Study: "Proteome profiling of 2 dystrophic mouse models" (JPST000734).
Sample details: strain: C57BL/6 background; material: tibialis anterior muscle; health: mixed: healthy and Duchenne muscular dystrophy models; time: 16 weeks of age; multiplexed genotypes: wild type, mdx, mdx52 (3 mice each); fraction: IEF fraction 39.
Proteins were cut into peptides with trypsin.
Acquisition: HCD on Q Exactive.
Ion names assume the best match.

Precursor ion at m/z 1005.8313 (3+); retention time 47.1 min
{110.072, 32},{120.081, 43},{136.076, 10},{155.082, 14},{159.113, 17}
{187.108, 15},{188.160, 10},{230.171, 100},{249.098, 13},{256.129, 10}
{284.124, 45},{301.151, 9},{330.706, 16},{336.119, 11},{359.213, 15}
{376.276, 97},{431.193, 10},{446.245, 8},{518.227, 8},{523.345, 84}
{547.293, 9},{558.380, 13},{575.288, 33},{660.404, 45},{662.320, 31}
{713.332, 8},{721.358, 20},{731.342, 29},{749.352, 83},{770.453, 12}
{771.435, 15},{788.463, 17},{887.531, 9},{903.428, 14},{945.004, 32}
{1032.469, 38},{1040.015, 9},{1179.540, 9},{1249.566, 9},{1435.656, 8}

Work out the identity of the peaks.
y_1+	376.276
y_2+	523.345
y_3+	660.404
y_3++	330.706
y_4+	788.463
y_5+	887.531
b_1+	359.213
b_2+	446.245
b_3+	575.288
b_4+	662.320
b_5+	749.352
b_7+	903.428
b_8+	1032.469
b_9+	1179.540
y_4-H2O+	770.453
y_4-NH3+	771.435
b_5-H2O+	731.342
a_3+	547.293
a_5+	721.358
int(PG)	155.082
int(SV-CO)	159.113
int(SV)	187.108
int(PGE)	284.124
int(SVN)	301.151
int(YGD)	336.119
int(PGEF)	431.193
int(PGEFS)	518.227
H immonium	110.072
F immonium	120.081
Y immonium	136.076
intact tag	230.171

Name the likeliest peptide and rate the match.
1) [TMT6plex]-ESESSPGEFSVSVNYGDQVQHFK[TMT6plex]: almost certain

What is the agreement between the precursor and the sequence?
Since the calculated m/z is 1005.8294, the error works out to +1.9 ppm.